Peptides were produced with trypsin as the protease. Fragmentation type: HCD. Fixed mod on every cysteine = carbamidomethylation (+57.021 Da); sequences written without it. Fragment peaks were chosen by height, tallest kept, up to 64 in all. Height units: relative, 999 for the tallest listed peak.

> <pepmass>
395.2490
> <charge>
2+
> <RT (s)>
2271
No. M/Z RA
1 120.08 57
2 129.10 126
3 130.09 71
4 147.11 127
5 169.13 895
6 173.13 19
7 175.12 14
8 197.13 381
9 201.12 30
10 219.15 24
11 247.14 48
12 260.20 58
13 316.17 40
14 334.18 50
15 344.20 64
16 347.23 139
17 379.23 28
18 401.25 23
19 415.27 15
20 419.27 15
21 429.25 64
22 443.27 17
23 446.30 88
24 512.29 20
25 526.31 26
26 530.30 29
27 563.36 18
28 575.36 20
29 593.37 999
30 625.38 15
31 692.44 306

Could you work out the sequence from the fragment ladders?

The precursor appears at m/z 395.2490 with charge 2+; its neutral mass is 788.483 Da.

For the y series, read from the C-terminus and start from water plus a proton (19.018):
y1 147.11: +128.09 = K
y2 260.20: +113.09 = L/I
y3 347.23: +87.03 = S
y4 446.30: +99.07 = V
y5 593.37: +147.07 = F
y6 692.44: +99.07 = V
Gap between the last y ion and the whole peptide (MH+): 97.05 = P

b series, N-terminal end first, starting from the mass of a proton (1.007):
b2 197.13: +196.12 = maybe P + V; order not shown
b3 344.20: +147.07 = F
b4 443.27: +99.07 = V
b5 530.30: +87.03 = S
Last b ion to whole peptide (MH+, less water): 241.18 = maybe K + L/I; order not shown

The spectrum is assigned to PVFVSLK, calculated mass 788.480 Da. Note that the steps do not separate L from I.

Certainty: 0.99
Assigned peaks: [(147.11, "y1 +K"), (260.20, "y2 +L"), (347.23, "y3 +S"), (446.30, "y4 +V"), (593.37, "y5 +F"), (692.44, "y6 +V"), (197.13, "b2 +PV"), (344.20, "b3 +F"), (443.27, "b4 +V"), (530.30, "b5 +S"), (129.10, "y1-H2O"), (130.09, "y1-NH3"), (575.36, "y5-H2O"), (512.29, "b5-H2O"), (625.38, "b6-H2O"), (169.13, "a2"), (415.27, "a4"), (173.13, "int SL-CO"), (201.12, "int SL"), (219.15, "int VF-CO"), (247.14, "int VF"), (316.17, "int FVS-H2O"), (334.18, "int FVS"), (120.08, "immonium F")]